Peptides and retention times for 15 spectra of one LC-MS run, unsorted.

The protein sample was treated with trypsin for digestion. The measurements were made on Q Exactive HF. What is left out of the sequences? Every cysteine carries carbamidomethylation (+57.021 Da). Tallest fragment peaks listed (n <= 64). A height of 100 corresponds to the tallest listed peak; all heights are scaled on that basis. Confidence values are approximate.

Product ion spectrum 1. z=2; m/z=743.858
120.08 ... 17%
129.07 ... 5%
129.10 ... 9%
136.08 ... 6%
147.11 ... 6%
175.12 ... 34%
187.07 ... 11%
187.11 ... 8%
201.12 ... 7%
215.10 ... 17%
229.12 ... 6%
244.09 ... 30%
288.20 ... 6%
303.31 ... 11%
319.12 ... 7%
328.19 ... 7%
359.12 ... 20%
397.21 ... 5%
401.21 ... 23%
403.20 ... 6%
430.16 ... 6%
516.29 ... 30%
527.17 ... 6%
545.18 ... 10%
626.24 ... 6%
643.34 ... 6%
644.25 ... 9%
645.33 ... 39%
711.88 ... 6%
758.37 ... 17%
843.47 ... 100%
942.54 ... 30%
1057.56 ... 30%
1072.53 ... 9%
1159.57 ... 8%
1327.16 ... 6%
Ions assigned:
ion	m/z
y1 +R	175.12
y3 +NN	403.20
y4 +L	516.29
y5 +E	645.33
y7 +VV	843.47
y8 +V	942.54
y9 +D	1057.56
b2 +AD	187.07
b4 +DQ	430.16
b5 +D	545.18
b6 +V	644.25
b5-H2O	527.17
b6-H2O	626.24
int(DV-CO)	187.11
int(VE-CO)	201.12
int(DV)	215.10
int(VE)	229.12
int(DQ)	244.09
int(VVE)	328.19
int(DDQ)	359.12
Likeliest peptide: ADDQDVVVELNNR
Reliability: 99%
Retention time: 65.8 min

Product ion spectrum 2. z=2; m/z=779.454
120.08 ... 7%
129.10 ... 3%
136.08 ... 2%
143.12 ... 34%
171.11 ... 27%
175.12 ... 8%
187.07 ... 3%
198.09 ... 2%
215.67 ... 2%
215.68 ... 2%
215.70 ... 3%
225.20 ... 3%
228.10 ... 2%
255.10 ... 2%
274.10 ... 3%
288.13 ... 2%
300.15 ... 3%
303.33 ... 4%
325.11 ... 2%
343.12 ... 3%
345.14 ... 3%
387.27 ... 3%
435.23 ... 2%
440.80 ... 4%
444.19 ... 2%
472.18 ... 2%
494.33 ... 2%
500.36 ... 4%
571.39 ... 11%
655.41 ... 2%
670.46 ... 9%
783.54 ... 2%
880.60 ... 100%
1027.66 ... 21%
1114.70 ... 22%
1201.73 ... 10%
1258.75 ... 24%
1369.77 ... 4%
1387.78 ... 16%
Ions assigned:
ion	m/z
y1 +R	175.12
y3 +LV	387.27
y4 +L	500.36
y5 +A	571.39
y6 +V	670.46
y7 +L	783.54
y8 +P	880.60
y8^2	440.80
y9 +F	1027.66
y10 +S	1114.70
y11 +S	1201.73
y12 +G	1258.75
y13 +E	1387.78
b2 +AV	171.11
b3 +E	300.15
y13-H2O	1369.77
a2	143.12
int(EG)	187.07
int(EGS)	274.10
int(PLVAL)	494.33
imm F	120.08
Likeliest peptide: AVEGSSFPLVALLVR
Reliability: 99%
Retention time: 123.0 min

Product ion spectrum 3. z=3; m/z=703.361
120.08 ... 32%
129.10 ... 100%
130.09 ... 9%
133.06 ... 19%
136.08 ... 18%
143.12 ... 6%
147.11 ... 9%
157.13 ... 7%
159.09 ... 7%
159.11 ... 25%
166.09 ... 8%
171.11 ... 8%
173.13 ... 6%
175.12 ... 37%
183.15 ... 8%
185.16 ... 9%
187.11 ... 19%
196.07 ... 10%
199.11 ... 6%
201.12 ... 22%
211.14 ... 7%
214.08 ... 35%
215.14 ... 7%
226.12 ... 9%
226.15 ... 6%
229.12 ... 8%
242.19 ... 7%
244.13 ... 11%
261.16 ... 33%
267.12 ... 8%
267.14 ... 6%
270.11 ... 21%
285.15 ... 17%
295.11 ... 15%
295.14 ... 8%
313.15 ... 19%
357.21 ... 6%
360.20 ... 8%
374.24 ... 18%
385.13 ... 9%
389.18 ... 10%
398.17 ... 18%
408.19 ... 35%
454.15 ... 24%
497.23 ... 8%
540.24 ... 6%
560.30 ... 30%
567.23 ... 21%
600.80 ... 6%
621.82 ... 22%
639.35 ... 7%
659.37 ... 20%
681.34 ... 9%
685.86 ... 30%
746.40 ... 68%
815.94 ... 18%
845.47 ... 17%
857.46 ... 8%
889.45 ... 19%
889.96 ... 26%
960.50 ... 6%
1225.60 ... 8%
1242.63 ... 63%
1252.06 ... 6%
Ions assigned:
ion	m/z
y1 +K	147.11
y2 +N	261.16
y3 +L	374.24
y5 +AD	560.30
y6 +V	659.37
y7 +S	746.40
y8 +V	845.47
y12	1242.63
y12^2	621.82
y13^2 +K	685.86
y15^2 +FL	815.94
y16^2 +M(ox)	889.45
y1-H2O	129.10
y1-NH3	130.09
y2-NH3	244.13
y3-NH3	357.21
y12-NH3	1225.60
y16-CH4SO^2	857.46
b3-H2O	214.08
b4-H2O	313.15
int(VA-CO)	143.12
int(SV-CO)	159.11
int(VA)	171.11
int(SV)	187.11
int(DL-CO)	201.12
int(KP)	226.15
int(DL)	229.12
int(LK)	242.19
int(M(ox)F-CO)	267.12
int(PGD)	270.11
int(M(ox)F)	295.11
int(PGDQ)	398.17
int(M(ox)FL)	408.19
int(PGDQV)	497.23
imm F	120.08
y16^2+i	889.96
Likeliest peptide: GSSVM(ox)FLKPGDQVSVADLNK
Reliability: 99%
Retention time: 88.8 min

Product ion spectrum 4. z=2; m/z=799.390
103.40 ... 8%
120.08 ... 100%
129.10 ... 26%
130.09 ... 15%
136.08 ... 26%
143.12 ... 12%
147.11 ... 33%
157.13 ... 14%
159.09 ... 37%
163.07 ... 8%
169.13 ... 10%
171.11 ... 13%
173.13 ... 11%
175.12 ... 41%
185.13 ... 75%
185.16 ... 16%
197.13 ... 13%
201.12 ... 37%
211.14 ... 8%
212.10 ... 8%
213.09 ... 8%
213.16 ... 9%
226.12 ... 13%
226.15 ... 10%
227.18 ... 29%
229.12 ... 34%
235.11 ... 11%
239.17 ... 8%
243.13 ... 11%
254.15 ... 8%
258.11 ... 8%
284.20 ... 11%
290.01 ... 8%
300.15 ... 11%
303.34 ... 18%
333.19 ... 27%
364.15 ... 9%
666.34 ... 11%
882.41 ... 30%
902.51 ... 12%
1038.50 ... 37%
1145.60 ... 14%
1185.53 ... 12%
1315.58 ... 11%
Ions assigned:
ion	m/z
y1 +K	147.11
y2 +W	333.19
y4 +FW	666.34
y6 +TD	882.41
y8 +GV	1038.50
y9 +M(ox)	1185.53
b2 +IA	185.13
b3 +V	284.20
y1-H2O	129.10
y1-NH3	130.09
a2	157.13
int(AV-CO)	143.12
int(AV)	171.11
int(VT-CO)	173.13
int(VT)	201.12
int(VE)	229.12
int(AVE)	300.15
int(TDF)	364.15
imm F	120.08
imm W	159.09
Likeliest peptide: IAVEM(ox)GVTDFWWK
Reliability: 99%
Retention time: 106.2 min

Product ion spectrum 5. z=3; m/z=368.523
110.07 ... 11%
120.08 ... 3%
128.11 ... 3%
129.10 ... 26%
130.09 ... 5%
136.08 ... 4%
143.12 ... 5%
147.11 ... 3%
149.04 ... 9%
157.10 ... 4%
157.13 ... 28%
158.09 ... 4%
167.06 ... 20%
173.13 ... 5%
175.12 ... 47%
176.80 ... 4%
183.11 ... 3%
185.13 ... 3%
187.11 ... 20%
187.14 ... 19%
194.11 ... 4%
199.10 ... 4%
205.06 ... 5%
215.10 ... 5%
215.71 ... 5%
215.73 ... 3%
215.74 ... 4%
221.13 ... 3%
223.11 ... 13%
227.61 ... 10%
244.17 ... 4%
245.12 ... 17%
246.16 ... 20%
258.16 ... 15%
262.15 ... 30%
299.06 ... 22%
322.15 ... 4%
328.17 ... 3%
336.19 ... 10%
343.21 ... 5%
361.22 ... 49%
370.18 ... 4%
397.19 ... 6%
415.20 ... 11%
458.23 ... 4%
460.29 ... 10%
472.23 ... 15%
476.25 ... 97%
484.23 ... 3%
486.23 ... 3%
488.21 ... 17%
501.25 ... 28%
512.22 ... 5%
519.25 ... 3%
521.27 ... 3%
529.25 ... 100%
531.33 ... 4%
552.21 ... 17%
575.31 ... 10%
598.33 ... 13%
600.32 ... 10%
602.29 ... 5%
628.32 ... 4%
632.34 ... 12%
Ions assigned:
ion	m/z
y1 +R	175.12
y2 +S	262.15
y3 +V	361.22
y4 +D	476.25
y5 +V	575.31
y6 +G	632.34
b3 +RGN	328.17
b4 +S	415.20
b5 +G	472.23
b6 +G	529.25
b7 +V	628.32
y1-NH3	158.09
y2-NH3	245.12
y3-H2O	343.21
y4-H2O	458.23
b4-H2O	397.19
b4-H2O^2	199.10
b5-H2O^2	227.61
b6-NH3	512.22
a6	501.25
a7	600.32
int(GV-CO)	129.10
int(GV)	157.10
int(VS)	187.11
int(VD)	215.10
Likeliest peptide: RGNSGGVDVSR
Reliability: 99%
Retention time: 23.4 min

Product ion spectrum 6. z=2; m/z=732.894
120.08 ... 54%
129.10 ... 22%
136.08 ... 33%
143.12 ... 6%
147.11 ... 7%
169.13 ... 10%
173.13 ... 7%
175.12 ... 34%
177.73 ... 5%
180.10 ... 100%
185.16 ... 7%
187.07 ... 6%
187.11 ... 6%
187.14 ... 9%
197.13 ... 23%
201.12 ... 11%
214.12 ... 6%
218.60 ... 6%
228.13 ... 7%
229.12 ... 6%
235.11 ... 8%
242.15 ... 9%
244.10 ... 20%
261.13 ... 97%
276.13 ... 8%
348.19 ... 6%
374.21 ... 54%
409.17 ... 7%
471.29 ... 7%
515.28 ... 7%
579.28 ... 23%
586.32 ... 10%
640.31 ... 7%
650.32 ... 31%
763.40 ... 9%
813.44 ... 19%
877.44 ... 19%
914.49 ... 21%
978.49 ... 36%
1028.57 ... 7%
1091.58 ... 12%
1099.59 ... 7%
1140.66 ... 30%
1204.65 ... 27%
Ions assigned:
ion	m/z
y1 +K	147.11
y3 +M(ox)D	409.17
y5 +GL	579.28
y6 +A	650.32
y7 +I	763.40
y8 +N	877.44
y9 +T	978.49
y10 +L	1091.58
y11 +L	1204.65
b2 +LM(ox)	261.13
b3 +L	374.21
y1-H2O	129.10
y5-CH4SO	515.28
y6-CH4SO	586.32
y8-CH4SO	813.44
y9-CH4SO	914.49
y11-CH4SO	1140.66
b2-CH4SO	197.13
int(IAG)	242.15
Likeliest peptide: LM(ox)LLTNIAGLM(ox)DK
Reliability: 99%
Retention time: 101.7 min

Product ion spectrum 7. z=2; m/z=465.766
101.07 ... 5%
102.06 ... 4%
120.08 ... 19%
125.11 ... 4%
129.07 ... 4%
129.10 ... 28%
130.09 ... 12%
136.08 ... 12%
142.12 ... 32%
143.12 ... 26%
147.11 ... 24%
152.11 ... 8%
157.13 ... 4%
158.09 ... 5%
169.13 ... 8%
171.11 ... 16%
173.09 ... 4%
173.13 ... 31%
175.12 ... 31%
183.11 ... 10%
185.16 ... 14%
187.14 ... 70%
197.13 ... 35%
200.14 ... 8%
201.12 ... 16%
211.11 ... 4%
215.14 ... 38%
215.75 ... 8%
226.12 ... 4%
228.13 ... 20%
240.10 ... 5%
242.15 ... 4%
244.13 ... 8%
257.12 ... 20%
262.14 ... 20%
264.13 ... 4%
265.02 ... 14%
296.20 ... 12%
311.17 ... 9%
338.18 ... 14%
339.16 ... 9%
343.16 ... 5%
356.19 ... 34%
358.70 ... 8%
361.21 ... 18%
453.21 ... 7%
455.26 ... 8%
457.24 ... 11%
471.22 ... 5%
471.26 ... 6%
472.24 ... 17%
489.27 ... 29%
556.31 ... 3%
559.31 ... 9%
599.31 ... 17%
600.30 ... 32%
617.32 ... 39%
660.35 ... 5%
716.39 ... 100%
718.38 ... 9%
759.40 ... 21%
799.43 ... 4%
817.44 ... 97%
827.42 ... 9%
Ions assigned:
ion	m/z
y1 +K	147.11
y2 +D	262.14
y3 +V	361.21
y4 +Q	489.27
y5 +Q	617.32
y6 +V	716.39
y6^2	358.70
y7 +T	817.44
b2 +IT	215.14
y1-H2O	129.10
y1-NH3	130.09
y2-H2O	244.13
y4-H2O	471.26
y4-NH3	472.24
y5-H2O	599.31
y5-NH3	600.30
y7-H2O	799.43
b2-H2O	197.13
b3-H2O	296.20
a2	187.14
int(TV-CO)	173.13
int(TV-H2O)	183.11
int(VQ-CO)	200.14
int(TV)	201.12
int(VQ)	228.13
int(QQ)	257.12
int(QVD)	343.16
int(VQQ)	356.19
int(VQQV)	455.26
int(TVQQ)	457.24
int(QQVD)	471.22
imm Q	101.07
Likeliest peptide: ITVQQVDK
Reliability: 99%
Retention time: 40.3 min

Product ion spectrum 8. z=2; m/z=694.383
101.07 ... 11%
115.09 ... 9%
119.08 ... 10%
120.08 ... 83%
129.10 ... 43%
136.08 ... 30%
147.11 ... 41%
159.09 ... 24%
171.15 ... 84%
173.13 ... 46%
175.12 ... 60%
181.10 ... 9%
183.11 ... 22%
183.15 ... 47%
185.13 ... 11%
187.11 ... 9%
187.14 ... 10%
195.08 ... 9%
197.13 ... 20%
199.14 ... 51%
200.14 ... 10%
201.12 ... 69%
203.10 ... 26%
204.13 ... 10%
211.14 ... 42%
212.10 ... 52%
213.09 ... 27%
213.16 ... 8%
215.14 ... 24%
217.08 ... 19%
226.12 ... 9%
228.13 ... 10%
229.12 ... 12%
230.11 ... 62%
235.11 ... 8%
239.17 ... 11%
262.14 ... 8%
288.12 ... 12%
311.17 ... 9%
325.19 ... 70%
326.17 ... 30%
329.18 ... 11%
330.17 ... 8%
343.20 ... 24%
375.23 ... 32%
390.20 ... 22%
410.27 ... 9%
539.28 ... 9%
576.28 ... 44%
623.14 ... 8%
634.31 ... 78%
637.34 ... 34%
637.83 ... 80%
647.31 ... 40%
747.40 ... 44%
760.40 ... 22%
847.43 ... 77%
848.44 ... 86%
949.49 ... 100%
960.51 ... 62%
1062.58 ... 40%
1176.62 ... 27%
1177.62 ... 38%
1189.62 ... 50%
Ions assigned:
ion	m/z
y1 +K	147.11
y2 +D	262.14
y3 +Q	390.20
y4 +W	576.28
y5 +A	647.31
y6 +L	760.40
y7 +S	847.43
y8 +L	960.51
y10 +TQ	1189.62
b2 +VV	199.14
y1-H2O	129.10
a2	171.15
int(VTQ-H2O)	311.17
int(TQL-H2O)	325.19
int(VTQ)	329.18
int(TQL)	343.20
imm Q	101.07
imm W	159.09
Likeliest peptide: VVTQLSLAWQDK
Reliability: 99%
Retention time: 91.7 min

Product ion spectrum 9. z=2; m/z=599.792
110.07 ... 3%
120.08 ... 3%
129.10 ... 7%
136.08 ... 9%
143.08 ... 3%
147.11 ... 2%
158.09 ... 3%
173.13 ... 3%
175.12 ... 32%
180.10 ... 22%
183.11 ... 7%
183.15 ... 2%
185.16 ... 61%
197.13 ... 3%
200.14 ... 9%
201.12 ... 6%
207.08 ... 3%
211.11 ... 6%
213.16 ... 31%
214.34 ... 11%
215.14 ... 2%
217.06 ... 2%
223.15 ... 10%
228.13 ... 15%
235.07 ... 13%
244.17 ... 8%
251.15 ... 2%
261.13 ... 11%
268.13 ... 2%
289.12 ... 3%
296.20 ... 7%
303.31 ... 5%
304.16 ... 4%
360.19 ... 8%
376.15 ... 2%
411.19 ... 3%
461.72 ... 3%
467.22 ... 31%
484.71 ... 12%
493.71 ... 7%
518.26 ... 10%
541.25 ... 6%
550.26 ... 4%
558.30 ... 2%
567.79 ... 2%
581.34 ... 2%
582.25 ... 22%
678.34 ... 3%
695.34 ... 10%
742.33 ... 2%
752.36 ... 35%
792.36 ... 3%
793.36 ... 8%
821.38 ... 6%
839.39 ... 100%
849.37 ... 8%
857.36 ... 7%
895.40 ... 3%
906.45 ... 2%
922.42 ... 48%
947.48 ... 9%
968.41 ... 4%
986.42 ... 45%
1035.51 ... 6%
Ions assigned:
ion	m/z
y1 +R	175.12
y2 +E	304.16
y3 +Y	467.22
y4 +D	582.25
y5 +L	695.34
y6 +G	752.36
y7 +S	839.39
y8 +M(ox)	986.42
y8^2	493.71
y9^2 +L	550.26
b2 +VL	213.16
b3 +M(ox)	360.19
y1-NH3	158.09
y7-H2O	821.38
y7-H2O^2	411.19
y8-CH4SO	922.42
y8-H2O	968.41
y8-CH4SO^2	461.72
y8-H2O^2	484.71
y9-CH4SO	1035.51
y9-CH4SO^2	518.26
y9-H2O^2	541.25
b3-CH4SO	296.20
a2	185.16
precursor-CH4SO^2	567.79
int(M(ox)S-CO)	207.08
int(M(ox)S-H2O)	217.06
int(M(ox)S)	235.07
int(LM(ox))	261.13
imm Y	136.08
Likeliest peptide: VLM(ox)SGLDYER
Reliability: 99%
Retention time: 55.1 min

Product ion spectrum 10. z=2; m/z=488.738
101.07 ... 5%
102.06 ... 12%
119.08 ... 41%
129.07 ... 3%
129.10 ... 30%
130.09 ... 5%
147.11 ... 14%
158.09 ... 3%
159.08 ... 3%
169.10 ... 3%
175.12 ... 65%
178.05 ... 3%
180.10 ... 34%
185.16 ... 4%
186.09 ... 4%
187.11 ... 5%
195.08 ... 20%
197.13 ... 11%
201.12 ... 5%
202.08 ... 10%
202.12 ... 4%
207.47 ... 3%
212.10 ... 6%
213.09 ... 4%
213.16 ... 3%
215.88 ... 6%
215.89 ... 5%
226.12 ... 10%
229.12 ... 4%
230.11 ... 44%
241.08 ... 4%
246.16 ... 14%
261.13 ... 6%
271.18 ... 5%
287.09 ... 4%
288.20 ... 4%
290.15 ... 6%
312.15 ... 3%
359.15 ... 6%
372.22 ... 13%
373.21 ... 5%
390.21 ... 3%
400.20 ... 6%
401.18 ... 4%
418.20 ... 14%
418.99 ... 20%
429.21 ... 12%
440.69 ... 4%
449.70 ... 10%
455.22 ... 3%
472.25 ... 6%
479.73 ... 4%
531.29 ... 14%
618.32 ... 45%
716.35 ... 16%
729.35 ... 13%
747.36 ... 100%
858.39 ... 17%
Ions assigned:
ion	m/z
y1 +R	175.12
y2 +D	290.15
y3 +Q	418.20
y4 +L	531.29
y5 +S	618.32
y6 +E	747.36
b2 +TQ	230.11
b3 +E	359.15
y1-NH3	158.09
y3-NH3	401.18
y6-H2O	729.35
y7-NH3	858.39
y7-H2O^2	429.21
b2-H2O	212.10
b2-NH3	213.09
a2	202.12
precursor-H2O^2	479.73
int(SL)	201.12
imm Q	101.07
imm E	102.06
Likeliest peptide: TQESLQDR
Reliability: 99%
Retention time: 25.8 min

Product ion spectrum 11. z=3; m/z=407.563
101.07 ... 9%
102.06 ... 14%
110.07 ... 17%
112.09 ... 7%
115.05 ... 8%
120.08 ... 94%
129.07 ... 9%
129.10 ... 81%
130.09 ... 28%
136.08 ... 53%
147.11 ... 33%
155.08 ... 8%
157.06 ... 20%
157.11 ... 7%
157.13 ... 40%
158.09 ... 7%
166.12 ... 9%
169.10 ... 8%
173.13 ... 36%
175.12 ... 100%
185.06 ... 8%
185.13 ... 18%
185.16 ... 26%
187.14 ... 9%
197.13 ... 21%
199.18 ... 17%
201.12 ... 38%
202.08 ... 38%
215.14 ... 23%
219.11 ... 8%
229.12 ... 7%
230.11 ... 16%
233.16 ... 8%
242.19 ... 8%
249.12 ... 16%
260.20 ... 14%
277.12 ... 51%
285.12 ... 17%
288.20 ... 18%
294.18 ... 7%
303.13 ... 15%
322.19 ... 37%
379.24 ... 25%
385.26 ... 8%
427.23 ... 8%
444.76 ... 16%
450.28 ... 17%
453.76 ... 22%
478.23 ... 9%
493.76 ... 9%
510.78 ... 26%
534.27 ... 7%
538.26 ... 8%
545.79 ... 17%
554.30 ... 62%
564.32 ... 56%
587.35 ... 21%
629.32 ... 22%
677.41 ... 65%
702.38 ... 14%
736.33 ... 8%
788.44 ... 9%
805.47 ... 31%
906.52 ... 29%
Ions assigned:
ion	m/z
y1 +R	175.12
y2 +F	322.19
y3 +K	450.28
y4 +N	564.32
y5 +L	677.41
y6 +Q	805.47
y7 +T	906.52
y7^2	453.76
y8^2 +N	510.78
y9^2 +S	554.30
b2 +IS	201.12
y1-H2O	157.11
y1-NH3	158.09
y6-NH3	788.44
y7-H2O^2	444.76
y9-NH3^2	545.79
a2	173.13
int(SN)	202.08
int(TQ)	230.11
int(SNT-H2O)	285.12
int(SNT)	303.13
imm Q	101.07
imm R-NH3	112.09
imm F	120.08
Likeliest peptide: ISNTQLNKFR
Reliability: 99%
Retention time: 46.4 min

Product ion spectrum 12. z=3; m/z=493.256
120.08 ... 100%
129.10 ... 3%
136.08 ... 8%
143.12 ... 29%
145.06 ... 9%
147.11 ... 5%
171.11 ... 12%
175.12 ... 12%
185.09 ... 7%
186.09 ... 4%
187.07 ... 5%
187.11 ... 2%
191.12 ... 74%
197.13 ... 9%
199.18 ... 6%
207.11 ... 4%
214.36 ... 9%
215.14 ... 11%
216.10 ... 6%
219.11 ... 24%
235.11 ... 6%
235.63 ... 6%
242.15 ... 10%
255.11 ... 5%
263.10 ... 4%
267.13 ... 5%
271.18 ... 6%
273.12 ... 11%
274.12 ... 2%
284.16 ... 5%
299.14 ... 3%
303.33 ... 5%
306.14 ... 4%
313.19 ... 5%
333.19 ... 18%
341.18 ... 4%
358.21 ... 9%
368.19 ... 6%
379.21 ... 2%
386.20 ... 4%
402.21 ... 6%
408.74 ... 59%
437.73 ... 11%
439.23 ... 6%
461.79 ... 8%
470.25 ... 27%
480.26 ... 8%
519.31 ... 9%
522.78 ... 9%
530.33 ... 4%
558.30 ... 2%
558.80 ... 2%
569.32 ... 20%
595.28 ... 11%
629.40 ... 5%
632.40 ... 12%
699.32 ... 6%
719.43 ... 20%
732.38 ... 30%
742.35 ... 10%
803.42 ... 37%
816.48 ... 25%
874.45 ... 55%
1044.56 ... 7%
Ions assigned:
ion	m/z
y1 +R	175.12
y3 +GT	333.19
y4 +H	470.25
y4^2	235.63
y5 +V	569.32
y6 +Y	732.38
y7 +A	803.42
y7^2	402.21
y8 +A	874.45
y8^2	437.73
y10 +GL	1044.56
y10^2	522.78
y11^2 +A	558.30
b2 +AF	219.11
b3 +S	306.14
a2	191.12
int(GL-CO)	143.12
int(SG)	145.06
int(GL)	171.11
int(GAG)	186.09
int(FS-CO)	207.11
int(SGA)	216.10
int(FS)	235.11
int(AGL)	242.15
int(SGAG)	273.12
int(AGLA)	313.19
imm F	120.08
imm Y	136.08
y11^2+i	558.80
Likeliest peptide: AFSGAGLAAYVHGTR
Reliability: 99%
Retention time: 83.3 min

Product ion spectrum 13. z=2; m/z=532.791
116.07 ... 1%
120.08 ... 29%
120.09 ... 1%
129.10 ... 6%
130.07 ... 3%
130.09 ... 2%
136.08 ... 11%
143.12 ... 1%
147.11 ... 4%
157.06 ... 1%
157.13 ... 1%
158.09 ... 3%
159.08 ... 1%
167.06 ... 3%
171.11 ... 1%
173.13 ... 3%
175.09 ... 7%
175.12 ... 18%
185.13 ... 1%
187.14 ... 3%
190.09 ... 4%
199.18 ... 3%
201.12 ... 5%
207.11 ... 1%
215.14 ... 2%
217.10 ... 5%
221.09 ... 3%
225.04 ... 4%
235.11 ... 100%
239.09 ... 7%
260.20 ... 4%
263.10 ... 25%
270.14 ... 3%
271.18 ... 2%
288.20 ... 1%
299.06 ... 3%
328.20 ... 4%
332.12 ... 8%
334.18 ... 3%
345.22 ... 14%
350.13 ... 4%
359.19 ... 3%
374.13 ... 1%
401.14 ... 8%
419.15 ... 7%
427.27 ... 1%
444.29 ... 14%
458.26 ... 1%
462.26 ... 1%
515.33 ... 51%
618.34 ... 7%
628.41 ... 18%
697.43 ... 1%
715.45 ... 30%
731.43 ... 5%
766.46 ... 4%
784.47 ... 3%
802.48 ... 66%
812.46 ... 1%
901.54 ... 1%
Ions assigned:
ion	m/z
y1 +R	175.12
y2 +I	288.20
y3 +G	345.22
y4 +V	444.29
y5 +A	515.33
y6 +I	628.41
y7 +S	715.45
y8 +S	802.48
b2 +DF	263.10
b3 +S	350.13
y1-NH3	158.09
y2-NH3	271.18
y3-NH3	328.20
y4-NH3	427.27
y8-H2O	784.47
b3-H2O	332.12
b4-H2O	419.15
a2	235.11
int(AV-CO)	143.12
int(IA-CO)	157.13
int(AV)	171.11
int(SI-CO)	173.13
int(IA)	185.13
int(SI)	201.12
int(SSIA)	359.19
imm F	120.08
Likeliest peptide: DFSSIAVGIR
Reliability: 99%
Retention time: 88.9 min

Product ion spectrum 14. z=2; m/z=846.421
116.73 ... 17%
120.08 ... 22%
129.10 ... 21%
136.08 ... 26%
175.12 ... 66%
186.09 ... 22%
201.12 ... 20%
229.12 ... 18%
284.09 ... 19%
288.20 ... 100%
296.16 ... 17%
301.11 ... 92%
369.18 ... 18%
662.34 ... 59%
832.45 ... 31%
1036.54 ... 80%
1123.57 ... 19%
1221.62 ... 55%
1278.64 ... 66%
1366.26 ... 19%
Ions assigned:
ion	m/z
y1 +R	175.12
y2 +L	288.20
y6	662.34
y8 +AV	832.45
y10 +GF	1036.54
y12 +GQ	1221.62
y13 +G	1278.64
b2 +GQ	186.09
b3 +D	301.11
b3-NH3	284.09
int(VT)	201.12
int(DL)	229.12
imm F	120.08
Likeliest peptide: GQDLGGQGFAVTTGDLR
Reliability: 99%
Retention time: 82.6 min

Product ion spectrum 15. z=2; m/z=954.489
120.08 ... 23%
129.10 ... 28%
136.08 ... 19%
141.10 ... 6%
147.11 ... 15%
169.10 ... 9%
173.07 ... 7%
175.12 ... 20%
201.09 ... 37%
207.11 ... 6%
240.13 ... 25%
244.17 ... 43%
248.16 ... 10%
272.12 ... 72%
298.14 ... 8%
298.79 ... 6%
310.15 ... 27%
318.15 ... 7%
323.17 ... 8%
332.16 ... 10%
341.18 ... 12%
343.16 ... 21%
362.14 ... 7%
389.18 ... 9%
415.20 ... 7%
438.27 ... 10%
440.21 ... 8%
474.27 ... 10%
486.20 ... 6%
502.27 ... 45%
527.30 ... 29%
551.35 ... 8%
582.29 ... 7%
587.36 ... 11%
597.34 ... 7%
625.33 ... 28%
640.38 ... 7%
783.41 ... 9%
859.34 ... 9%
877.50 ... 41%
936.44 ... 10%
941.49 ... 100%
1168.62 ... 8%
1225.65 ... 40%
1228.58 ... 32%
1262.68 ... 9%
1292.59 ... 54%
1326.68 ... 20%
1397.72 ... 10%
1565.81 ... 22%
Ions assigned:
ion	m/z
y1 +K	147.11
y2 +P	244.17
y4 +PW	527.30
y5 +L	640.38
y8 +PGM(ox)	941.49
y11 +GGI	1168.62
y12 +G	1225.65
y13 +T	1326.68
y14 +A	1397.72
y16 +PA	1565.81
y16^2	783.41
b2 +AE	201.09
b3 +A	272.12
b4 +A	343.16
b5 +P	440.21
b7 +AA	582.29
y1-H2O	129.10
y8-CH4SO	877.50
y13-CH4SO	1262.68
int(AP-CO)	141.10
int(AP)	169.10
int(AAP)	240.13
int(GM(ox)L)	318.15
int(PAAT)	341.18
int(IPGM(ox))	415.20
Likeliest peptide: AEAAPAATGGGIPGM(ox)LPWPK
Reliability: 99%
Retention time: 97.9 min